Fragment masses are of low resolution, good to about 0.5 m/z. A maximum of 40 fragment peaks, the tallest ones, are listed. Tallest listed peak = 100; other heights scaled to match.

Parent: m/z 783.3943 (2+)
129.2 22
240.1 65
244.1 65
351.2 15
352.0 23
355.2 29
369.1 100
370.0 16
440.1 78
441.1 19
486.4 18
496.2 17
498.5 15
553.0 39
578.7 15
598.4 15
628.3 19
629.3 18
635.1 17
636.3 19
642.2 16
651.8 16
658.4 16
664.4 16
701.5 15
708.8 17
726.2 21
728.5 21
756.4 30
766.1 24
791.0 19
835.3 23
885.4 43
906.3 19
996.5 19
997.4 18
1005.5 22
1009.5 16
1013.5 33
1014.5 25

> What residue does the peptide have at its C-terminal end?
Lysine, i.e. K.

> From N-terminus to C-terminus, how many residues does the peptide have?
Residue count: 14.

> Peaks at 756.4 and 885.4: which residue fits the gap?
The peaks are 129.0 apart, matching glutamate (E) with residue mass 129.0.

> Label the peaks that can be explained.
* 129.2 = y1-H2O
* 240.1 = b2
* 244.1 = y2
* 351.2 = b3-H2O
* 352.0 = b3-NH3
* 355.2 = y3-H2O
* 369.1 = b3
* 370.0 = b3 M+1
* 440.1 = b4
* 441.1 = b4 M+1
* 486.4 = y4
* 553.0 = b5
* 628.3 = y6
* 756.4 = y7
* 885.4 = y8
* 996.5 = y9-NH3
* 1009.5 = b9
* 1013.5 = y9
* 1014.5 = y9 M+1

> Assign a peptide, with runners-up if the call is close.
{"[-17.0265]-QQEALQEQAALEPK": 0.99}

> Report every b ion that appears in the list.
b2, b3, b4, b5 and b9.